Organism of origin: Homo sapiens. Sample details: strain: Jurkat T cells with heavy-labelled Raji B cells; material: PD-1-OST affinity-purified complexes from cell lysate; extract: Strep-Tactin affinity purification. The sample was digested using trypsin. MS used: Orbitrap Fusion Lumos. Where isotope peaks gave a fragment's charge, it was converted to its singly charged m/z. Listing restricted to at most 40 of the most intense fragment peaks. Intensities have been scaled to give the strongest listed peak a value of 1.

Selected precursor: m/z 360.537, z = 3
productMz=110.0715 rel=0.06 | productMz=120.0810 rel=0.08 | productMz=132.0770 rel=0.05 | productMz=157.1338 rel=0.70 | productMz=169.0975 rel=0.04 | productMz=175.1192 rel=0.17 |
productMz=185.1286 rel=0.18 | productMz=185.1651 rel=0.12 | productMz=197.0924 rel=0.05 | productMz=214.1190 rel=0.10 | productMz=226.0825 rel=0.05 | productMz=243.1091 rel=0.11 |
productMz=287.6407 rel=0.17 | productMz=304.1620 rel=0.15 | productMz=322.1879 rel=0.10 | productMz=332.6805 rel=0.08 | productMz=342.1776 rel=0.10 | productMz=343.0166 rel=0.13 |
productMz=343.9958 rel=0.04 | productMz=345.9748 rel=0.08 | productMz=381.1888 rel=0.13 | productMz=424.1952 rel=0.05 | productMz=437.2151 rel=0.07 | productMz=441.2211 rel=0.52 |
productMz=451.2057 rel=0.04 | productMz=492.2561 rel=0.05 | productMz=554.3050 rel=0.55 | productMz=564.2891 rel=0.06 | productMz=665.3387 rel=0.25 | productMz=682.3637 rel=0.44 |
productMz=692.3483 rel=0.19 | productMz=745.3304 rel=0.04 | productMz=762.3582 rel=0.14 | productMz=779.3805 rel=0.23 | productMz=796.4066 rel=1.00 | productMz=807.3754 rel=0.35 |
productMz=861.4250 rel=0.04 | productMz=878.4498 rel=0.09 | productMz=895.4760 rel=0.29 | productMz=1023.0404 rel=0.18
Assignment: ALVNQLHER [99%]
Formula: C46H78N16O14
Theoretical neutral mass: 1078.5883 Da
Share of listed intensity explained: 70%
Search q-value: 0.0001
Source protein: Methylcrotonoyl-CoA carboxylase beta chain, mitochondrial (MCCC2, Q9HCC0)
Neutral mass: 1078.589 Da
Peak assignments: 796.4066 (y6) | 157.1338 (a2) | 554.3050 (y4) | 441.2211 (y3) | 682.3637 (y5) | 895.4760 (y7) | 665.3387 (y5-NH3) | 779.3805 (y6-NH3) | 185.1286 (b2) | 175.1192 (y1) | 304.1620 (y2) | 243.1091 (internal NQ) | 342.1776 (internal VNQ) | 214.1190 (internal VN) | 878.4498 (y7-NH3) | 332.6805 (y5-H2O(2+)) | 110.0715 (imm(H)) | 424.1952 (y3-NH3)